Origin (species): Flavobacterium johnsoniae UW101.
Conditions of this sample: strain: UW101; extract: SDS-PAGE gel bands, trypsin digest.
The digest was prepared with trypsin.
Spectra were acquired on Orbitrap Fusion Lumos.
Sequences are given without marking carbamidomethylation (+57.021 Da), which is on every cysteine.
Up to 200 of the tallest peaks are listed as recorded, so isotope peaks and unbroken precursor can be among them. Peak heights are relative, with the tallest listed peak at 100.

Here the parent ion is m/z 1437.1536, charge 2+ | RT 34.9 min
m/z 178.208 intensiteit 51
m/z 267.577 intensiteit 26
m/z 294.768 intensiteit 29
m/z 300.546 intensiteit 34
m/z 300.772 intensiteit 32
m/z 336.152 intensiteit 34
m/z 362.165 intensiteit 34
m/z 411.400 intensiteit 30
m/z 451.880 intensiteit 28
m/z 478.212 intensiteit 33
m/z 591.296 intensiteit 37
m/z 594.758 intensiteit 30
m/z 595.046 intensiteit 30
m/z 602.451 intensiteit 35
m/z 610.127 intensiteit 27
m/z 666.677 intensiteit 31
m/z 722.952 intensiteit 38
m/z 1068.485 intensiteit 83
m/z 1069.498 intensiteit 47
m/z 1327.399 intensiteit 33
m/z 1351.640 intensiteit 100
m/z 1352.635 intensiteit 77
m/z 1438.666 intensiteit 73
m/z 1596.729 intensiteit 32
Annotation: y4 478.212, y5 591.296, y9 1068.485, y12 1351.640, y12 13C 1352.635, y15 1596.729
Putative peptide: VGM[Oxidation]NLESSASEGVSASPSVAYQDIDDTK
Estimated confidence: 0.60
Other possibilities: another sequence or form, 0.40
Observed mass: 2872.293 Da